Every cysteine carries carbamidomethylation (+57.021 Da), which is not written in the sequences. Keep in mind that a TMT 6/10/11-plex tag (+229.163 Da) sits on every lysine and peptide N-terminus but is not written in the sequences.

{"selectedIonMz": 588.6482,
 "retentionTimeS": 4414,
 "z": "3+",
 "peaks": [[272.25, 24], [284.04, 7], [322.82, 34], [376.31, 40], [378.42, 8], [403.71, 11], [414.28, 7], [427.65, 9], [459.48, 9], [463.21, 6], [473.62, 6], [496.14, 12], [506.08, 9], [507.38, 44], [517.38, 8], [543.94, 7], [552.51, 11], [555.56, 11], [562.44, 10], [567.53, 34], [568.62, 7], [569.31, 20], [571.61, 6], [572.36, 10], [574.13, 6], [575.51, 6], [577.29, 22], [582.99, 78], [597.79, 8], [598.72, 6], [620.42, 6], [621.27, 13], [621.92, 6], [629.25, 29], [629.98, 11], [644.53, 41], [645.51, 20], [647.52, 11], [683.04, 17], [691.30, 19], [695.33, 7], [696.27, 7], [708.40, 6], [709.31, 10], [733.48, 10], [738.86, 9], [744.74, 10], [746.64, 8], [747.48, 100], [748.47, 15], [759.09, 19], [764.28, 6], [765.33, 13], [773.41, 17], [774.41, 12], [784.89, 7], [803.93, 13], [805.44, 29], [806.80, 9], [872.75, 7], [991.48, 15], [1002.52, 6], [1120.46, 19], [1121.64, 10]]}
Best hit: ALYNNWEHMK
Conf.: very high, 99%
Modified residues: only the fixed ones | Matched intensity: 45% | Cleavages seen: 8 of 9 | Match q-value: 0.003 | Protein match: Mitochondrial import inner membrane translocase subunit Tim23 (TIMM23, O14925) | Protein positions: 192-201 | Taxon: Homo sapiens | Observed mass: 1762.923 Da | Stretches of unproven order: A1-L2
Peak annotations: y1 376.31, y2 507.38, y3 644.53, y3^2+ 322.82, y4 773.41, b2 414.28, b3 577.29, b4 691.30, b5 805.44, b5^2+ 403.71, b6 991.48, b6^2+ 496.14, b7 1120.46, b8^2+ 629.25, b8-H2O^2+ 620.42, p-H2O^3+ 582.99, y3 isotope 645.51, b7 isotope 1121.64

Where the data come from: This one is from Homo sapiens. Protein digestion was performed with trypsin. Fragmentation: CID; instrument: Orbitrap Fusion Lumos. Fragment masses are of low resolution, good to about 0.5 m/z.